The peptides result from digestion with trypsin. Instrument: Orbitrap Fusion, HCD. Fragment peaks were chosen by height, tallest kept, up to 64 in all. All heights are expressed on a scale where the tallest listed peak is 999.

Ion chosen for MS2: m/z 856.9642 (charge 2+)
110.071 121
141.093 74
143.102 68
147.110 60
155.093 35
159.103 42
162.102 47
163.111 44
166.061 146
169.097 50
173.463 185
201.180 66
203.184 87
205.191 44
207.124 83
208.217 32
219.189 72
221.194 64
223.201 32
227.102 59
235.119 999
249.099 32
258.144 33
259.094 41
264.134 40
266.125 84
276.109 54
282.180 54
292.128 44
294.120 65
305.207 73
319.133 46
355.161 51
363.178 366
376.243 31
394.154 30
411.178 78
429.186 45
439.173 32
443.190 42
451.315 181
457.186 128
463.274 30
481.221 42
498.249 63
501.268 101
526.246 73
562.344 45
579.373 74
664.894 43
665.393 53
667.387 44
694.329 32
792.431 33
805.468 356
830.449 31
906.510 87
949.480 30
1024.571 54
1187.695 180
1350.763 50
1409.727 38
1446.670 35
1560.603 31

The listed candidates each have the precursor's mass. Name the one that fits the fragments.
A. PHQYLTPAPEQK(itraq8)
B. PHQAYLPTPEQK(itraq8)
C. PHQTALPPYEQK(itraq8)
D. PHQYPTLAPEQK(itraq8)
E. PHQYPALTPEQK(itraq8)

PHQYPALTPEQK(itraq8), listed as E. Counting the matched b and y ions gives 8 for A, 7 for B, 5 for C, 8 for D and 10 for E.

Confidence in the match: 99%
Matched peaks: 110.071 -> H immonium; 169.097 -> internal PA; 207.124 -> a2; 227.102 -> internal PE; 235.119 -> b2; 264.134 -> internal QY-CO; 266.125 -> internal HQ; 282.180 -> internal PAL; 292.128 -> internal QY; 355.161 -> internal PEQ; 363.178 -> b3; 429.186 -> internal HQY; 451.315 -> y1; 498.249 -> a4; 526.246 -> b4; 562.344 -> y2-NH3; 579.373 -> y2; 694.329 -> b6; 805.468 -> y4; 906.510 -> y5; 1187.695 -> y8; 1350.763 -> y9